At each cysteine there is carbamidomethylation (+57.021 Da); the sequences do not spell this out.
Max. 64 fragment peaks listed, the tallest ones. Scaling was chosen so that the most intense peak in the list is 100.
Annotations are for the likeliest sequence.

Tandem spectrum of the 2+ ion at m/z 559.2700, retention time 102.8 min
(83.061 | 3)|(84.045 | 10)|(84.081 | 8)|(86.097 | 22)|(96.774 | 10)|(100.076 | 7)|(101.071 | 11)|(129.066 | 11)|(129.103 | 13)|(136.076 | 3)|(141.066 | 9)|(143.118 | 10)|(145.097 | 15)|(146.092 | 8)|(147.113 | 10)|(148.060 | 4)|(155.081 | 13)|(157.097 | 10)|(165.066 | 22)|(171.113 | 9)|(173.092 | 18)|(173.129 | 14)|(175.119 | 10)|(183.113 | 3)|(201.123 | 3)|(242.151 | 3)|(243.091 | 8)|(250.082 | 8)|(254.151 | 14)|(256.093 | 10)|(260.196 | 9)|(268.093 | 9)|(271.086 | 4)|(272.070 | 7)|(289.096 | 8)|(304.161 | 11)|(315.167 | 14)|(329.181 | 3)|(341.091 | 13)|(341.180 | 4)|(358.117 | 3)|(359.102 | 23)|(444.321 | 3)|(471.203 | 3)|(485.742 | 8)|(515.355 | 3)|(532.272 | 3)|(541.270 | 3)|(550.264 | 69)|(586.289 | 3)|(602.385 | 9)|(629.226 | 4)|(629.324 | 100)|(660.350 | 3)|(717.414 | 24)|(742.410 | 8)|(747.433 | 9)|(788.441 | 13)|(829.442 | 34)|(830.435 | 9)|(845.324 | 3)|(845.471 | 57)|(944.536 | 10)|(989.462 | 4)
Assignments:
- 148.060: y1
- 304.161: y2
- 532.272: y4
- 629.324: y5
- 315.167: y5(2+)
- 742.410: y6
- 829.442: y7
- 989.462: y8
- 289.096: b2
- 485.742: b8(2+)
- 271.086: b2-H2O
- 272.070: b2-NH3
- 358.117: b3-H2O
- 359.102: b3-NH3
- 471.203: b4-H2O
- 101.071: a1
- 550.264: prec-H2O(2+)
- 173.129: internal SL-CO
- 183.113: internal SL-H2O
- 201.123: internal SL
- 84.045: imm E-H2O
- 86.097: imm L/I
Shortlist:
1. QCSLPLDRE, 0.99
Theoretical neutral mass: 1116.5234 Da | Mass error: +1.9 ppm | Bond coverage: 7 of 8 | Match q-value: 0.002 | Neutral mass: 1116.525 Da | Peptide ends: one end was not made by the enzyme

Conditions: Digestion: trypsin. Tandem mass spectra were obtained on Q Exactive by means of HCD fragmentation.